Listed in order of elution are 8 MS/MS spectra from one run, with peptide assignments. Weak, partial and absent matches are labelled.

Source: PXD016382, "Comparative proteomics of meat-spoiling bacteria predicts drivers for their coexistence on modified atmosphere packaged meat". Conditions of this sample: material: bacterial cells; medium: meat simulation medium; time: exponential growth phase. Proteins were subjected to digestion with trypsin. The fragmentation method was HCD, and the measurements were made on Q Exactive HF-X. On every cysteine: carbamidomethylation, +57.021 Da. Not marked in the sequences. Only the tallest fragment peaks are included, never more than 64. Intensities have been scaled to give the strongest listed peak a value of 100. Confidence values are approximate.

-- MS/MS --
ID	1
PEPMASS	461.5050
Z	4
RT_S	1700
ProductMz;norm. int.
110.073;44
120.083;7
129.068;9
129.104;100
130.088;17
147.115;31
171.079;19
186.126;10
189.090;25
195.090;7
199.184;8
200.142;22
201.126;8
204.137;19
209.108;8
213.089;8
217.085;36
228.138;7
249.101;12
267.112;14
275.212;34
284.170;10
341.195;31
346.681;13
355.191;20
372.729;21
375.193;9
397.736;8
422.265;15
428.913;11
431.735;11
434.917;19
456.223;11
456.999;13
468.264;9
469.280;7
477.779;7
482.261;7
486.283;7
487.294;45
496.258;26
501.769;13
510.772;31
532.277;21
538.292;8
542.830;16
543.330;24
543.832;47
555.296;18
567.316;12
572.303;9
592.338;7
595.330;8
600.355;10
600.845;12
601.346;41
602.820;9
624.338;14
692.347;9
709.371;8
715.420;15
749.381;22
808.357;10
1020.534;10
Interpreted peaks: 110.073 imm. H, 129.104 y1-H2O, 130.088 y1-NH3, 147.115 y1, 186.126 y2-H2O, 204.137 y2, 341.195 y3, 346.681 y6^2, 355.191 b6^2, 375.193 y7^2, 431.735 y8^2, 456.223 y4, 456.999 precursor-NH3^4, 468.264 a4, 482.261 y9^2, 496.258 b4, 501.769 y10-H2O^2, 510.772 y10^2, 538.292 y15^3, 555.296 y5, 567.316 y11^2, 595.330 b5, 624.338 y12^2, 709.371 b6, 749.381 y7, 1020.534 y10
Peptide matches:
1. TKEHVNIGTIGHVDHGK as its M+1 isotope	0.99
Share of listed intensity explained: 46%

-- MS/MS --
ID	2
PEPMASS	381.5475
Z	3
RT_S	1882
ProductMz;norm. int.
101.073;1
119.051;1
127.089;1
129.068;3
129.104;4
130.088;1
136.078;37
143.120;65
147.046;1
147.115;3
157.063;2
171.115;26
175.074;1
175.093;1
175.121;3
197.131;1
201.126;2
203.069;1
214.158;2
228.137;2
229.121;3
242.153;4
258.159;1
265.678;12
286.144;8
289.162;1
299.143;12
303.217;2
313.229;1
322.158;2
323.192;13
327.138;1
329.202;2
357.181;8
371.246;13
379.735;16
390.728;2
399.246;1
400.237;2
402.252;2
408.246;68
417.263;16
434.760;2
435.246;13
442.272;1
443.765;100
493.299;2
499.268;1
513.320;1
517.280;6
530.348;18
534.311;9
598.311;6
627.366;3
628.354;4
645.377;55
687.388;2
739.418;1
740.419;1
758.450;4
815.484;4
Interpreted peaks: none made
Peptide matches: none found

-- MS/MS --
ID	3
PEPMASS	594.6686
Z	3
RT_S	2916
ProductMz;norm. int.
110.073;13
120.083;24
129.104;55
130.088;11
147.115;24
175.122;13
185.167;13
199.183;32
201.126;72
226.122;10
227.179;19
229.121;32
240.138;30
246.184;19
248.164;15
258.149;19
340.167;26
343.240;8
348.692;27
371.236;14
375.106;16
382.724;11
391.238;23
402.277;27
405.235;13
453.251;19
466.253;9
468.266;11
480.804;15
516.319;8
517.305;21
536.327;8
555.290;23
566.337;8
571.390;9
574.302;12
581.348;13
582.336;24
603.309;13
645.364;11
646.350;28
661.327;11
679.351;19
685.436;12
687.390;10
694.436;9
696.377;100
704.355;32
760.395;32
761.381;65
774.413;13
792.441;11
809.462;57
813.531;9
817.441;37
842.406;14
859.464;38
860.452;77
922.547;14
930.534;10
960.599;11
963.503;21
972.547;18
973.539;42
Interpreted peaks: 129.104 y1-H2O, 130.088 y1-NH3, 147.115 y1, 199.183 internal IL-CO, 201.126 a2, 226.122 internal PQ, 227.179 internal IL, 229.121 b2, 246.184 y2, 340.167 internal PQN, 348.692 b6^2, 402.277 y4, 405.235 b7^2, 453.251 internal PQNI, 468.266 internal KPQN, 517.305 y5, 566.337 internal PQNIL, 582.336 b5, 646.350 y6, 679.351 b6-NH3, 696.377 b6, 760.395 b14-NH3^2, 761.381 y7, 792.441 b7-NH3, 809.462 b7, 860.452 y8, 922.547 b8, 973.539 y9
Peptide matches:
1. DLKPQNILVDEN(+0.98)GVVK	0.95
Share of listed intensity explained: 61%

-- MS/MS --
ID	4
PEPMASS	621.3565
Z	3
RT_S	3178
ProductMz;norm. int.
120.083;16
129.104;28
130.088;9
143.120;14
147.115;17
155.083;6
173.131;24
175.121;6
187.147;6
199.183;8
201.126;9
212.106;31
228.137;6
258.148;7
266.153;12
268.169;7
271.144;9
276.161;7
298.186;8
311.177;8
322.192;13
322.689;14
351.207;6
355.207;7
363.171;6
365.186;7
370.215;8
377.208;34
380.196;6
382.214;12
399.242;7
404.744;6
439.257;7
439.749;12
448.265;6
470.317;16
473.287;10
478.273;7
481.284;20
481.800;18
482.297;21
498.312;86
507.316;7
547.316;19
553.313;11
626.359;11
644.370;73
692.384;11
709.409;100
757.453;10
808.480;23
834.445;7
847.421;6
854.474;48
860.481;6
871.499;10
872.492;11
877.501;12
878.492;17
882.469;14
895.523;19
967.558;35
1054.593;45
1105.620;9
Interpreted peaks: 129.104 y1-H2O, 130.088 y1-NH3, 147.115 y1, 155.083 internal PG, 173.131 internal SI-CO, 201.126 internal SI, 212.106 internal PN, 258.148 y2-H2O, 268.169 b3-NH3, 271.144 internal GVN, 276.161 y2, 298.186 b6^2, 311.177 internal NVP, 322.689 y6^2, 355.207 b7^2, 365.186 internal N(-17.03)LPG, 370.215 internal GVNV, 377.208 y3, 382.214 b4-NH3, 399.242 b4, 404.744 b8^2, 439.257 b9-H2O^2, 439.749 b9-NH3^2, 448.265 b9^2, 470.317 a5, 481.284 b5-NH3, 498.312 b5, 547.316 y5, 553.313 b11^2, 626.359 y6-H2O, 644.370 y6, 692.384 b7-NH3, 709.409 b7, 757.453 y7, 808.480 b8, 854.474 y8, 877.501 b9-H2O, 878.492 b9-NH3, 967.558 y9, 1054.593 y10, 1105.620 b11
Peptide matches:
1. KGVNVPNVSIN(-17.03)LPGITEK	0.75

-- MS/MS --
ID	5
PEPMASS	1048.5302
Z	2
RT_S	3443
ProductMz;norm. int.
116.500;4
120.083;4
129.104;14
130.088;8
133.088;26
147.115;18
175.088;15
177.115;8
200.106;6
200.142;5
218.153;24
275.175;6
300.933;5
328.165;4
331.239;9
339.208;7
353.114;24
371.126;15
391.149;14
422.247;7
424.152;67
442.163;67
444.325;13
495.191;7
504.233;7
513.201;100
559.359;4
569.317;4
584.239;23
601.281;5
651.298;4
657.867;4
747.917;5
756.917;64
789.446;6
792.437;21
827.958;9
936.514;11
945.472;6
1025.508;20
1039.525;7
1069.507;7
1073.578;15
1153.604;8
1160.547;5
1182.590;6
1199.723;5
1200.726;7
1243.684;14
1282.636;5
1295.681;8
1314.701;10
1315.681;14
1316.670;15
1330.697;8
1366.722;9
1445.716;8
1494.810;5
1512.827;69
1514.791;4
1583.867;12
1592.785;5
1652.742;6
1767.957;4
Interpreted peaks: 120.083 imm. F, 129.104 y1-H2O, 130.088 y1-NH3, 147.115 y1, 200.142 y2-H2O, 218.153 y2, 331.239 y3, 353.114 b4-H2O, 371.126 b4, 424.152 b5-H2O, 442.163 b5, 444.325 y4, 495.191 b6-H2O, 513.201 b6, 584.239 b7, 657.867 y12^2, 747.917 y14-H2O^2, 756.917 y14^2, 789.446 y7, 792.437 y15^2, 827.958 y16^2, 936.514 y8, 1039.525 precursor-H2O^2, 1073.578 y9, 1160.547 b13, 1243.684 y11, 1494.810 y14-H2O, 1512.827 y14, 1583.867 y15, 1652.742 b17
Peptide matches:
1. EN(-17.03)GSAAAPTAGLHFTEDLLAK	0.70

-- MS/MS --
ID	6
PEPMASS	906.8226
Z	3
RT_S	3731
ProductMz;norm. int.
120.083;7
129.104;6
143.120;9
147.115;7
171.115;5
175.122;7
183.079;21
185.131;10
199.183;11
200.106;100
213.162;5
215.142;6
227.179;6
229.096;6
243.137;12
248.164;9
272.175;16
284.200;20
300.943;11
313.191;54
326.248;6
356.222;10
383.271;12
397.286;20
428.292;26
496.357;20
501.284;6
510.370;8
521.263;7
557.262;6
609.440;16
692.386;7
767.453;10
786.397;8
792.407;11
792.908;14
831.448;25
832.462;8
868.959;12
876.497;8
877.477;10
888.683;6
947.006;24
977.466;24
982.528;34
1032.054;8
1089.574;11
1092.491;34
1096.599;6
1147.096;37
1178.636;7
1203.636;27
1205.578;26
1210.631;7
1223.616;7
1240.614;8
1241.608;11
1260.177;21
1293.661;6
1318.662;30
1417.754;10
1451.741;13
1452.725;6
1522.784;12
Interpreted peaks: 129.104 y1-H2O, 143.120 internal VA-CO, 147.115 y1, 171.115 internal VA, 183.079 b2-NH3, 185.131 internal LA, 199.183 internal LI-CO, 200.106 b2, 215.142 internal TL, 227.179 internal LI, 248.164 y2, 313.191 b3, 521.263 y5, 868.959 y17^2, 877.477 y8, 947.006 y19^2, 982.528 b10, 1032.054 y21^2, 1089.574 y22^2, 1147.096 y23^2, 1203.636 y24^2, 1260.177 y25^2, 1293.661 y12, 1451.741 y14, 1522.784 y15
Peptide matches:
1. AQLIDDVAGVTLASASTLDKEVSGETK	0.99
Share of listed intensity explained: 49% | Specificity: one end was not made by the enzyme

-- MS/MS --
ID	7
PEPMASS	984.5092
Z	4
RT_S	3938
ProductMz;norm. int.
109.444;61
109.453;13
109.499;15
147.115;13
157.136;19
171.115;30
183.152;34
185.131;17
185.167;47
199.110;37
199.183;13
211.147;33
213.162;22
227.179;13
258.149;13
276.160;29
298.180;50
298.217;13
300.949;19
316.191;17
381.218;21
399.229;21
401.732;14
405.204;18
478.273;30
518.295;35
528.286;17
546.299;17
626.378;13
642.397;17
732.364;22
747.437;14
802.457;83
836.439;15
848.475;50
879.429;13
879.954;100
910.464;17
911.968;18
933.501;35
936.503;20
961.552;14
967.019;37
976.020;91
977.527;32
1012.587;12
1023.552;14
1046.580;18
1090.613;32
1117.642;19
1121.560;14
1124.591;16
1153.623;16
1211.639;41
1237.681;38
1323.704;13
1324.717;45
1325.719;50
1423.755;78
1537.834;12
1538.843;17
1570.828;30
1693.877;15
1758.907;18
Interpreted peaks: 147.115 y1, 185.167 a2, 213.162 b2, 381.218 y3, 401.732 y8^2, 478.273 y4, 802.457 y8, 933.501 y9, 1046.580 y10
Peptide matches:
1. VLPTPMMNIINGGSHADNKVDFQEFMIMPVGAPSFK as its M+2 isotope	0.35
2. VLPTPMMNIIN(+0.98)GGSHADNKVDFQEFMIMPVGAPSFK as its M+1 isotope	0.15
Either deamidation, or the instrument picked a heavier isotope.

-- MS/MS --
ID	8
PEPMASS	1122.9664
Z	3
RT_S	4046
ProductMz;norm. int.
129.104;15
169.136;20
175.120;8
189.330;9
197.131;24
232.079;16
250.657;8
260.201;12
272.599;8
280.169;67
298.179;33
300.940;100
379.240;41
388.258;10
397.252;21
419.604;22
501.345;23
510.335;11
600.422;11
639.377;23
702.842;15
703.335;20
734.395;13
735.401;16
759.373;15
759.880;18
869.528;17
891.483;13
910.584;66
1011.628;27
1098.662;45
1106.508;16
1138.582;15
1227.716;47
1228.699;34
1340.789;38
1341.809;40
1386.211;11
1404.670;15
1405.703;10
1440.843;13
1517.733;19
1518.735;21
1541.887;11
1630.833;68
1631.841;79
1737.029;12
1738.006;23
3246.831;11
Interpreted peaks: 129.104 y1-H2O, 260.201 y2, 280.169 internal PVT-H2O, 298.179 internal PVT, 388.258 y3, 501.345 y4, 510.335 internal PVTVI, 600.422 y5, 639.377 internal PVTVIE, 702.842 b13^2, 759.373 b14^2, 759.880 b14^2 M+1, 891.483 b8, 910.584 y8, 1011.628 y9, 1098.662 y10, 1227.716 y11, 1340.789 y12, 1404.670 b13, 1517.733 b14, 1518.735 b14 M+1, 1630.833 b15, 1631.841 b15 M+1, 1737.029 y16
Peptide matches:
1. KVGMTQVFTEN(-17.03)GELIPVTVIESTPNVVLQLK	0.35